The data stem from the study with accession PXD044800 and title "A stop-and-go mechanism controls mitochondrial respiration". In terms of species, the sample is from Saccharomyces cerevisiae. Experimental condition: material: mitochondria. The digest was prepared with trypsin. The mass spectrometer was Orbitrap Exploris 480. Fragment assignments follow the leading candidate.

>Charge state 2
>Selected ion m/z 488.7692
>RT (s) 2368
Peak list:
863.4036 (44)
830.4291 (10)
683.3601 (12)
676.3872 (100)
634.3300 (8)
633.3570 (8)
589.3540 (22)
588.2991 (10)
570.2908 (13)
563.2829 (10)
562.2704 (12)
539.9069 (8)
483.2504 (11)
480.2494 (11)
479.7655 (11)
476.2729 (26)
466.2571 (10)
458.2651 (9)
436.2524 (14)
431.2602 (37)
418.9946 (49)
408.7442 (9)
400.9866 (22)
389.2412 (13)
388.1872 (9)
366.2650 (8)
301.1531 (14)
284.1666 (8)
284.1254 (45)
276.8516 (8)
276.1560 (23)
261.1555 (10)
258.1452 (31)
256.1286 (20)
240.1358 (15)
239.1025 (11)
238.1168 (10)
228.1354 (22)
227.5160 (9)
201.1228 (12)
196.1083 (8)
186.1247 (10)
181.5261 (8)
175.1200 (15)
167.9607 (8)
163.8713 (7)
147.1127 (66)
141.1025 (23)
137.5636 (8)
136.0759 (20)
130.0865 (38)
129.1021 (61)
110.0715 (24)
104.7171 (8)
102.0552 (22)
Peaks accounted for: {"y1": 147.1127, "y2": 276.1560, "y3": 389.2412, "y4": 476.2729, "y5": 589.3540, "y6": 676.3872, "y7++": 431.2602, "b2": 301.1531, "b3": 388.1872, "b5": 588.2991, "b7": 830.4291, "y1-H2O": 129.1021, "y1-NH3": 130.0865, "y2-H2O": 258.1452, "y4-H2O": 458.2651, "b2-NH3": 284.1254, "b4-H2O": 483.2504, "b5-H2O": 570.2908, "b6-H2O": 683.3601, "precursor-H2O++": 479.7655, "precursor-NH3++": 480.2494, "internal SI": 201.1228, "imm(E)": 102.0552}
What it could be:
  DK[+57.0215]SISLEK | favoured, 65%
Observed mass: 975.524 Da